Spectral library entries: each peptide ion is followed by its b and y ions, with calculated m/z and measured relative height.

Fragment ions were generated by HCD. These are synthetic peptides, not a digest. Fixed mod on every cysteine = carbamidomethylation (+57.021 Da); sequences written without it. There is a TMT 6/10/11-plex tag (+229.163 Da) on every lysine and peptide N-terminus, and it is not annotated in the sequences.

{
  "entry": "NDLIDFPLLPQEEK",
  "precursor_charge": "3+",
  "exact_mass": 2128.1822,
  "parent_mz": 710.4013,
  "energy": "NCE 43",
  "peaks": [[344.213, 50, "b1"], [376.276, 250, "y1"], [430.240, 60, "y5^2"], [459.240, 400, "b2"], [505.318, 190, "y2"], [572.324, 350, "b3"], [634.361, 270, "y3"], [685.408, 150, "b4"], [762.419, 100, "y4"], [800.435, 999, "b5"], [859.472, 340, "y5"], [947.504, 310, "b6"], [972.556, 20, "y6"], [1044.556, 50, "b7"], [1157.640, 30, "b8"]]
}

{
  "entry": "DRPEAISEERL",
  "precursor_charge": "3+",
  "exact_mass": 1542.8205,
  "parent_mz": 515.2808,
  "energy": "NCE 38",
  "peaks": [[132.102, 726, "y1"], [251.153, 318, "b2^2"], [288.203, 227, "y2"], [299.679, 30, "b3^2"], [317.164, 30, "y5^2"], [345.197, 121, "b1"], [364.200, 318, "b4^2"], [399.719, 166, "b5^2"], [417.246, 500, "y3"], [456.261, 212, "b6^2"], [499.777, 303, "b7^2"], [501.298, 182, "b2"], [522.272, 30, "y9^2"], [546.288, 91, "y4"], [564.298, 999, "b8^2"], [600.323, 121, "y10^2"], [628.820, 484, "b9^2"], [633.320, 605, "y5"], [746.404, 182, "y6"], [798.431, 45, "b5"], [817.441, 182, "y7"], [946.484, 30, "y8"], [1043.537, 106, "y9"]]
}

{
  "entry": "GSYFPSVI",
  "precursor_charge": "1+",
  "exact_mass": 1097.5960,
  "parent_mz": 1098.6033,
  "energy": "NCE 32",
  "peaks": [[231.170, 20, "y2"], [287.192, 60, "b1"], [374.224, 230, "b2"], [415.255, 80, "y4"], [537.287, 819, "b3"], [562.324, 40, "y5"], [684.355, 999, "b4"], [781.408, 40, "b5"], [868.440, 210, "b6"], [967.509, 130, "b7"]]
}

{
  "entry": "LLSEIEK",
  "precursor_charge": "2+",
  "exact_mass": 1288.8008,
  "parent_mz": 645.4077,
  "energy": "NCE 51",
  "peaks": [[343.254, 999, "b1"], [376.276, 270, "y1"], [456.338, 380, "b2"], [505.318, 140, "y2"], [543.370, 310, "b3"], [618.402, 50, "y3"], [672.413, 200, "b4"], [747.445, 20, "y4"], [785.497, 20, "b5"], [834.477, 30, "y5"]]
}

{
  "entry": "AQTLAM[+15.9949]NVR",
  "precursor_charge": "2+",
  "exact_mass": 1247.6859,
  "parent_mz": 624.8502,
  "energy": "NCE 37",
  "peaks": [[175.119, 999, "y1"], [274.187, 191, "y2"], [301.207, 595, "b1"], [388.230, 191, "y3"], [429.266, 383, "b2"], [530.314, 553, "b3"], [606.303, 42, "y5"], [643.398, 701, "b4"], [714.435, 914, "b5"], [719.387, 21, "y6"], [820.435, 42, "y7"], [861.470, 106, "b6"], [948.493, 85, "y8"], [975.513, 106, "b7"]]
}

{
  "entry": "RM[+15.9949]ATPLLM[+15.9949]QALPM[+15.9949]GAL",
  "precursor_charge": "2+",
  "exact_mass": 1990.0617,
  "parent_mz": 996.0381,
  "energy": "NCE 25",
  "peaks": [[386.271, 30, "b1"], [407.196, 10, "y4"], [504.249, 999, "y5"], [588.328, 10, "b8^2"], [604.344, 20, "b3"], [617.333, 80, "y6"], [652.357, 50, "b9^2"], [687.875, 180, "b10^2"], [688.370, 90, "y7"], [705.392, 110, "b4"], [744.417, 390, "b11^2"], [792.944, 20, "b12^2"], [816.428, 10, "y8"], [866.461, 110, "b13^2"], [894.972, 40, "b14^2"], [915.528, 40, "b6"], [930.491, 140, "b15^2"], [1028.612, 40, "b7"], [1175.648, 20, "b8"], [1286.685, 30, "y12"], [1303.706, 10, "b9"], [1374.744, 30, "b10"], [1487.828, 200, "b11"]]
}

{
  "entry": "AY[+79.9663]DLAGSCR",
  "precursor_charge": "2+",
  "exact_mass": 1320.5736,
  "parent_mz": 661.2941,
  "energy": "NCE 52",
  "peaks": [[175.119, 719, "y1"], [301.207, 340, "b1"], [335.150, 110, "y2"], [422.182, 80, "y3"], [479.203, 120, "y4"], [544.237, 170, "b2"], [550.240, 80, "y5"], [659.264, 999, "b3"], [663.324, 200, "y6"], [772.348, 160, "b4"]]
}

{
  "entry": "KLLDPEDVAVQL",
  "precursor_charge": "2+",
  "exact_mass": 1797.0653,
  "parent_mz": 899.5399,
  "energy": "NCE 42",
  "peaks": [[132.102, 29, "y1"], [260.160, 43, "y2"], [577.863, 71, "b6^2"], [587.428, 114, "b1"], [635.376, 999, "b7^2"], [684.911, 114, "b8^2"], [700.512, 57, "b2"], [720.429, 57, "b9^2"], [813.596, 43, "b3"], [928.623, 214, "b4"], [1269.745, 57, "b7"]]
}

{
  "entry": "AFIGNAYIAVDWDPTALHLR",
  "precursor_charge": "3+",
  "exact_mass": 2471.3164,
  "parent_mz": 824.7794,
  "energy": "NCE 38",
  "peaks": [[175.119, 160, "y1"], [288.203, 50, "y2"], [301.207, 100, "b1"], [355.719, 10, "y6^2"], [404.245, 40, "y7^2"], [425.262, 70, "y3"], [448.276, 210, "b2"], [538.346, 50, "y4"], [561.360, 210, "b3"], [609.383, 70, "y5"], [618.381, 200, "b4"], [710.431, 80, "y6"], [732.424, 589, "b5"], [803.461, 839, "b6"], [807.484, 999, "y7"], [922.510, 90, "y8"], [966.525, 430, "b7"], [1079.609, 70, "b8"], [1108.590, 90, "y9"], [1150.646, 50, "b9"], [1223.617, 100, "y10"], [1322.685, 40, "y11"], [1364.741, 10, "b11"], [1393.722, 60, "y12"], [1506.806, 10, "y13"]]
}

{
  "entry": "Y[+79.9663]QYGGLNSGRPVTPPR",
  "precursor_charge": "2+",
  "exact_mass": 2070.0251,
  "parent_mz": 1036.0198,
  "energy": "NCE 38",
  "peaks": [[175.119, 420, "y1"], [272.172, 110, "y2"], [369.224, 999, "y3"], [470.272, 320, "y4"], [473.200, 390, "b1"], [601.258, 440, "b2"], [654.363, 70, "y13^2"], [666.393, 719, "y6"], [703.327, 110, "b10^2"], [735.894, 90, "y14^2"], [764.322, 270, "b3"], [799.924, 240, "y15^2"], [801.387, 100, "b12^2"], [821.343, 170, "b4"], [822.494, 50, "y7"], [851.911, 70, "b13^2"], [878.365, 190, "b5"], [879.516, 60, "y8"], [948.964, 80, "b15^2"], [991.449, 150, "b6"], [1105.492, 160, "b7"], [1307.718, 130, "y13"], [1405.646, 140, "b10"]]
}

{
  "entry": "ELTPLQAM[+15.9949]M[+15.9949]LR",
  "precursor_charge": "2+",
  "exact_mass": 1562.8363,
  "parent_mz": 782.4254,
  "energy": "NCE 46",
  "peaks": [[175.119, 500, "y1"], [288.203, 190, "y2"], [359.213, 999, "b1"], [435.238, 20, "y3"], [472.297, 519, "b2"], [573.345, 809, "b3"], [670.397, 50, "b4"], [783.481, 290, "b5"], [911.540, 90, "b6"], [982.577, 40, "b7"]]
}

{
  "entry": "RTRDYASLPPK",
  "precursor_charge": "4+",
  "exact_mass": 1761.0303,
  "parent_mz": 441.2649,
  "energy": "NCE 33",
  "peaks": [[237.168, 90, "y2^2"], [253.487, 20, "b4^3"], [285.694, 410, "y3^2"], [322.214, 10, "b3^2"], [331.521, 10, "b6^3"], [360.531, 120, "b7^3"], [376.276, 220, "y1"], [379.727, 80, "b4^2"], [398.226, 50, "b8^3"], [430.577, 30, "b9^3"], [461.259, 10, "b5^2"], [473.328, 999, "y2"], [496.777, 40, "b6^2"], [540.293, 390, "b7^2"], [570.381, 120, "y3"], [596.835, 490, "b8^2"]]
}

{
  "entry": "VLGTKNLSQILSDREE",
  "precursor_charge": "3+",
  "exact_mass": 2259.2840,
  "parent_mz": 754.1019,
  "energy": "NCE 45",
  "peaks": [[148.060, 50, "y1"], [329.239, 899, "b1"], [433.204, 999, "y3"], [442.323, 350, "b2"], [479.328, 240, "b5^2"], [499.344, 180, "b3"], [536.350, 500, "b6^2"], [548.231, 90, "y4"], [592.892, 250, "b7^2"], [600.392, 110, "b4"], [635.263, 240, "y5"], [636.408, 300, "b8^2"], [700.437, 579, "b9^2"], [748.347, 170, "y6"], [756.979, 110, "b10^2"], [813.521, 50, "b11^2"], [861.431, 150, "y7"], [909.992, 80, "y14^2"], [914.551, 110, "b13^2"], [966.534, 60, "y15^2"], [989.490, 90, "y8"], [1076.522, 200, "y9"], [1189.606, 80, "y10"], [1303.649, 50, "y11"]]
}

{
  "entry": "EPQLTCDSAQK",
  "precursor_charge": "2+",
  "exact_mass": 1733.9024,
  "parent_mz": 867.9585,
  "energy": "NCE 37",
  "peaks": [[359.213, 999, "b1"], [376.276, 330, "y1"], [456.266, 60, "b2"], [504.334, 160, "y2"], [575.371, 100, "y3"], [584.324, 160, "b3"], [662.403, 300, "y4"], [688.856, 30, "y10^2"], [697.408, 80, "b4"], [777.430, 60, "y5"], [798.456, 30, "b5"], [937.461, 80, "y6"], [1038.509, 100, "y7"], [1073.513, 60, "b7"], [1151.593, 50, "y8"], [1160.546, 20, "b8"], [1231.583, 20, "b9"], [1376.704, 100, "y10"]]
}